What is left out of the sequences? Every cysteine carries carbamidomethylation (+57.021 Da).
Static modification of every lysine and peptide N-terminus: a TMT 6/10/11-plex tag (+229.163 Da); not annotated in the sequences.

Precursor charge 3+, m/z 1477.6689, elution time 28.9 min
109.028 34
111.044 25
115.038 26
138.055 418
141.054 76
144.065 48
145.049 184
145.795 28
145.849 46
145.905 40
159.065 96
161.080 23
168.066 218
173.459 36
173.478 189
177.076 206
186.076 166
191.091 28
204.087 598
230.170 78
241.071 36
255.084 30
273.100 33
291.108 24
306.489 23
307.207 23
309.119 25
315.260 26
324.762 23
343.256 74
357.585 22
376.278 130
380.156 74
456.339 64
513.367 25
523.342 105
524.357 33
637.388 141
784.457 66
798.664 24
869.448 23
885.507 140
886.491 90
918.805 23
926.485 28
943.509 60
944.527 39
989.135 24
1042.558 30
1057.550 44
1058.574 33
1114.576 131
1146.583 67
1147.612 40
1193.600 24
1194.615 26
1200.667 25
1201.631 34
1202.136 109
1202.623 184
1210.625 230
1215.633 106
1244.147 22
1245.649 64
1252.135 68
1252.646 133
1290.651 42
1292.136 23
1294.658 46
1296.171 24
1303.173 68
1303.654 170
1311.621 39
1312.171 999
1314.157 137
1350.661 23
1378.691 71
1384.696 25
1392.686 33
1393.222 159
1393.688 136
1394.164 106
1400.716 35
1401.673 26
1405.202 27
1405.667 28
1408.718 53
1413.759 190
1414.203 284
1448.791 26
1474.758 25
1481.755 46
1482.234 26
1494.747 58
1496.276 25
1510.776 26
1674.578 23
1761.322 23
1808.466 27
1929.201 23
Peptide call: LLGNNSDVYTGGDTFNFK plus an N-glycan near 2011 Da; its composition is open - 90%
Observed mass: 4429.985 Da
Annotated peaks:
376.278  y1 +K
523.342  y2 +F
637.388  y3 +N
784.457  y4 +F
885.507  y5 +T
1057.550  y7 +GD
1114.576  y8 +G
1215.633  y9 +T
1378.691  y10 +Y
343.256  b1 +L
456.339  b2 +L
513.367  b3 +G
943.509  b7
926.485  b7-NH3
315.260  a1
138.055  ox HexNAc fragment
144.065  ox HexNAc fragment
168.066  ox HexNAc-2H2O
186.076  ox HexNAc-H2O
204.087  ox HexNAc
1210.625  Y0++
1312.171  Y1++
1494.747  Y3++
230.170  cleaved tag

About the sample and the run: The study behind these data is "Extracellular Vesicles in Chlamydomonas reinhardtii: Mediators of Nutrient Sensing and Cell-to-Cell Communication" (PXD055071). Species of origin: Chlamydomonas reinhardtii. Sample conditions: material: extracellular vesicles from culture medium. The proteins had been digested by trypsin. Acquisition: HCD on Orbitrap Fusion.